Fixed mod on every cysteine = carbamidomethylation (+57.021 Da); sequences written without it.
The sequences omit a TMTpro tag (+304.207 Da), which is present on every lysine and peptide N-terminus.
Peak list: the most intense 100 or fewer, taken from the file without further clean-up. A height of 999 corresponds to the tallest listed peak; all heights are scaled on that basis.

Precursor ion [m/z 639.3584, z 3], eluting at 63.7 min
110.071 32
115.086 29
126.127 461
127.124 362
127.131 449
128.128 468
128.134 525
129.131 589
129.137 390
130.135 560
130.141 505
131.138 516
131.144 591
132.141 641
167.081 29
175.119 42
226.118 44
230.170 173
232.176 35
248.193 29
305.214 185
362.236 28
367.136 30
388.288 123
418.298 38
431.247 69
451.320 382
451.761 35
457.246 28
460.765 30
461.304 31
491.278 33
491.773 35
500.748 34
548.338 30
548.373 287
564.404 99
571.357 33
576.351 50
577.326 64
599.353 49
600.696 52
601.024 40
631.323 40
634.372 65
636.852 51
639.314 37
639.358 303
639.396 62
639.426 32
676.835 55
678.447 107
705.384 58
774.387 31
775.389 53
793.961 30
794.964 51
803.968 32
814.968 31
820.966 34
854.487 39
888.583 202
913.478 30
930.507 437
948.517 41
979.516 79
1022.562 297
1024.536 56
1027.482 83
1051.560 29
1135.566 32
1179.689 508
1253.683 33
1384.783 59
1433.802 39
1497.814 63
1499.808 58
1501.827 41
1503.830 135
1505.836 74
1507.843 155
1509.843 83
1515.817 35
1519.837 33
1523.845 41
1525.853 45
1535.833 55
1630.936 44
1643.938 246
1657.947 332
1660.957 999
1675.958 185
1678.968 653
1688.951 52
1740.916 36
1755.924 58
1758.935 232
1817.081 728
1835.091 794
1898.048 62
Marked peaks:
451.320	y1
564.404	y2
678.447	y3
888.583	y5
362.236	b1
577.326	b4
705.384	b5
431.247	b6^2
676.835	b10^2
930.507	b7-98
639.358	p^3
305.214	whole tag
126.127	reporter ion
127.124	reporter ion
127.131	reporter ion
128.128	reporter ion
128.134	reporter ion
129.131	reporter ion
129.137	reporter ion
130.135	reporter ion
130.141	reporter ion
131.138	reporter ion
131.144	reporter ion
132.141	reporter ion
Proposed sequence: GSGAQRS(ph)PLNLK
ID confidence: probable
Mods: phosphorylation on S7; Molecular formula: C67[13C]14H141N20[15N]4O26P; Mass error: -0.2 ppm; Cleavages seen: 8 of 11; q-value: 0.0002; Species: Mus musculus; Neutral mass: 1915.053 Da

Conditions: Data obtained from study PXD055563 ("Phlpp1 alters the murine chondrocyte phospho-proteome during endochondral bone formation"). Sample species: Mus musculus. Experimental condition: material: chondrocytes; extract: phosphopeptide enriched (Fe-NTA); fraction: 04. Digested with trypsin. These spectra were measured on Orbitrap Fusion Lumos.